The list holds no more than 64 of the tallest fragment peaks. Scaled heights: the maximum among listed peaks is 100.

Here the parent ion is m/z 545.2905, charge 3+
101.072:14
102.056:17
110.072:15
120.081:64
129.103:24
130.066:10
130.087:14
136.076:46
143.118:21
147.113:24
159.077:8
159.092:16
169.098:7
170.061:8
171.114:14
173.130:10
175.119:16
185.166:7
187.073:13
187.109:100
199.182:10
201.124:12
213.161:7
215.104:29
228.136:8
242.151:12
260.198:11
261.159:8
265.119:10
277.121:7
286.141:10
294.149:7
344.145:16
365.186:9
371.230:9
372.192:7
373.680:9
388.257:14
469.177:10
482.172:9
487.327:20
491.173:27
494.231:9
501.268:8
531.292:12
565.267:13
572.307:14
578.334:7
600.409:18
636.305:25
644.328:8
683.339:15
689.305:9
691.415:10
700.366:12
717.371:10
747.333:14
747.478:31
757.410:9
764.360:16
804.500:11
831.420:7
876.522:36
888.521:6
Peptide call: VAGSVTELIQAAEAM[Oxidation]K
Assignment confidence: secure, 99%
Molecular formula: C69H120N18O25S
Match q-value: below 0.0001
Ions assigned:
636.31,y6
147.11,y1
129.10,y1-H2O
143.12,a2
102.06,immonium E
764.36,y7
130.09,y1-NH3
747.33,y7-NH3
101.07,immonium Q
171.11,b2
572.31,y6-CH4SO
565.27,y5
700.37,y7-CH4SO
373.68,y7-H2O++
757.41,b8
365.19,y3
494.23,y4
644.33,b7
501.27,y5-CH4SO
228.14,b3
277.12,y2-NH3
294.15,y2

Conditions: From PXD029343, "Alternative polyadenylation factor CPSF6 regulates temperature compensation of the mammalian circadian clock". Sample source (organism): Homo sapiens. The proteins had been digested by trypsin. Tandem mass spectra were obtained on Q Exactive HF by means of HCD fragmentation.